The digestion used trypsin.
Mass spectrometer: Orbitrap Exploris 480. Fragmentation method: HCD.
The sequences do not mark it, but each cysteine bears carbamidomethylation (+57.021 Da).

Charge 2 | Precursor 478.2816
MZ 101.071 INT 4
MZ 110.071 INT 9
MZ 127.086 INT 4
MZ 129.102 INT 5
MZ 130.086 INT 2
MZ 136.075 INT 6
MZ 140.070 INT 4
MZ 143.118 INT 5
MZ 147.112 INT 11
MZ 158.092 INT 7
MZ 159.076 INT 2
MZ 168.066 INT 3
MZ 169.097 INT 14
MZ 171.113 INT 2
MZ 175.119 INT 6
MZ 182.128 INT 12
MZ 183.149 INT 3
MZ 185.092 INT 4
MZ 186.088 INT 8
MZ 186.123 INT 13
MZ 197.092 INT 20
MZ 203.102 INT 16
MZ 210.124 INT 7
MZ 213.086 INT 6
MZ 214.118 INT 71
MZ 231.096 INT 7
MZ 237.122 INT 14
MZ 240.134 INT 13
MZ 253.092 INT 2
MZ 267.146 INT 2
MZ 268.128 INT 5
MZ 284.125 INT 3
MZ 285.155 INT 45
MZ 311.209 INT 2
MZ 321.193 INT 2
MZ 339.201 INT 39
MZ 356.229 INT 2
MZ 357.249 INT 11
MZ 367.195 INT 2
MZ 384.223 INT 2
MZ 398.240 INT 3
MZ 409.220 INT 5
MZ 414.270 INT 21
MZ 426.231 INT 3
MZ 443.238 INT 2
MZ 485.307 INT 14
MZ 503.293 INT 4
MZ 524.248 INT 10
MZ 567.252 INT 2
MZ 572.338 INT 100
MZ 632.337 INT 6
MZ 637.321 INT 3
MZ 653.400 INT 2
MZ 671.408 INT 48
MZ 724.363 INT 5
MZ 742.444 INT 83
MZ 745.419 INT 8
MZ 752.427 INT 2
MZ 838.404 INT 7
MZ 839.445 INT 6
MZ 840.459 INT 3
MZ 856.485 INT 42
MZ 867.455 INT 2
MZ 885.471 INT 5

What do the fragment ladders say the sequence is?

At charge 2+, a precursor m/z of 478.2816 gives a neutral mass of 954.549 Da.

y-ion ladder, read starting at the C-terminus, from H2O plus a proton (19.018):
y1 147.112: +128.094 = K
y3 357.249: +210.137 = a gap, perhaps L/I + P
y4 414.270: +57.021 = G
y5 485.307: +71.037 = A
y6 572.338: +87.031 = S
y7 671.408: +99.070 = V
y8 742.444: +71.036 = A
y9 856.485: +114.041 = N
MH+ - last y ion: 99.07 = V

b series, N-terminal residue first, counted from a proton (1.007):
b2 214.118: +213.111 = a gap, perhaps G + R, or N + V
b3 285.155: +71.037 = A
b4 384.223: +99.068 = V

What the steps support is VNAVSAG(210.137 Da)K; they leave the rest open.

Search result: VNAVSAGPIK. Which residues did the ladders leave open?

210.137: PI, 210.137 by calculation
The whole peptide comes to 954.550 Da, against 954.549 measured.

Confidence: 99%
Fragment matches:
129.102	y1-H2O
130.086	y1-NH3
143.118	AV-CO internal
147.112	y1
158.092	NA-CO internal
159.076	SA internal
171.113	AV internal
186.088	NA internal
186.123	a2
197.092	b2-NH3
214.118	b2
267.146	b3-H2O
268.128	b3-NH3
285.155	b3
339.201	AGPI internal
356.229	a4
357.249	y3
367.195	b4-NH3
384.223	b4
414.270	y4
485.307	y5
572.338	y6
653.400	y7-H2O
671.408	y7
742.444	y8
856.485	y9
Probably co-isolated: TEIDHNSIDYAR (3+), giving y1 175.119, b2 231.096, y3 409.220, y4 524.248, y6 724.363, y7 838.404